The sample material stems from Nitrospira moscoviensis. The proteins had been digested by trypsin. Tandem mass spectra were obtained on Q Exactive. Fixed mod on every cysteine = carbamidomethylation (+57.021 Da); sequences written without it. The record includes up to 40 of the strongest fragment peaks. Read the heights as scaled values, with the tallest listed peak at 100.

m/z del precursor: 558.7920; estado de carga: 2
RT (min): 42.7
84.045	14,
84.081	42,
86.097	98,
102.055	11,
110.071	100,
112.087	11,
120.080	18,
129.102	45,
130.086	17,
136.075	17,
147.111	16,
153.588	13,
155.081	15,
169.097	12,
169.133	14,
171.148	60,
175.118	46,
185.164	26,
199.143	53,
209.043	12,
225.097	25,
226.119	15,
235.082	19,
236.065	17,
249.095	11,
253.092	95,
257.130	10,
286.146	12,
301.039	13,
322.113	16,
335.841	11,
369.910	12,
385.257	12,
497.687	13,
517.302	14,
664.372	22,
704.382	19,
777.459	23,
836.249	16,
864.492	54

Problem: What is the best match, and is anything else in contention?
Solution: DHSIFTLQR (confidence 99%)

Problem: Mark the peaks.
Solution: Imm-H at 110.071, Imm-L/I at 86.097, b2 at 253.092, y7 at 864.492, y1 at 175.118, a2 at 225.097, y6 at 777.459, y5 at 664.372, b2-H2O at 235.082, Imm-F at 120.080, b3-H2O at 322.113, y4 at 517.302, Imm-Q-NH3 at 84.045, y2-NH3 at 286.146, Imm-R-NH3 at 112.087

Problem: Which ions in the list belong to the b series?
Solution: b2.

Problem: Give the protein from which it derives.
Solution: Putative Imidazolonepropionase (NITMOv2_1037, A0A0K2G946), residues 112 to 120.

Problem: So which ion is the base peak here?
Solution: The peak at m/z 110.071 belongs to Imm-H, i.e. the immonium ion of histidine.